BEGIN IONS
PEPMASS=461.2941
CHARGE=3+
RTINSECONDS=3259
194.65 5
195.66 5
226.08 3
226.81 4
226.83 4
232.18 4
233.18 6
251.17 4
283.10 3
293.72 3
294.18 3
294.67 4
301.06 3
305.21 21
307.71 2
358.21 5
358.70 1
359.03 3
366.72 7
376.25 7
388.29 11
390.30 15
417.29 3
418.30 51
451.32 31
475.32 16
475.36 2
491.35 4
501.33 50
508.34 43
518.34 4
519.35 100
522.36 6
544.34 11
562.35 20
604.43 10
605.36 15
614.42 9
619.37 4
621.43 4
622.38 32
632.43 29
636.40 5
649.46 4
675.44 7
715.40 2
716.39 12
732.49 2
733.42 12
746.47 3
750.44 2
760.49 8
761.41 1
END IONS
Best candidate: (tmtpro)-ITLQNGK(tmtpro)
Estimated probability: 99%
PTMs: a TMTpro tag on the N-terminus and a TMTpro tag on K7
Chemical formula: C49[13C]14H110N12[15N]4O17
Matched intensity: 69%
Backbone bonds with an ion: 6 of 6
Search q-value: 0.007
Observed mass: 1380.860 Da
Order not fixed by the main ion series: none
Annotated peaks:
- y1 +K(tmtpro), 451.32
- y2 +G, 508.34
- y3 +N, 622.38
- y4 +Q, 750.44
- b1 +(tmtpro)-I, 418.30
- b2 +T, 519.35
- b3 +L, 632.43
- b4 +Q, 760.49
- y3-NH3, 605.36
- y4-NH3, 733.42
- b2-H2O, 501.33
- b3-H2O, 614.42
- a1, 390.30
- a2, 491.35
- a3, 604.43
- a4, 732.49
- tag ion, 305.21

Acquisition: The proteins were cleaved with trypsin. The mass spectrometer was Orbitrap Fusion Lumos.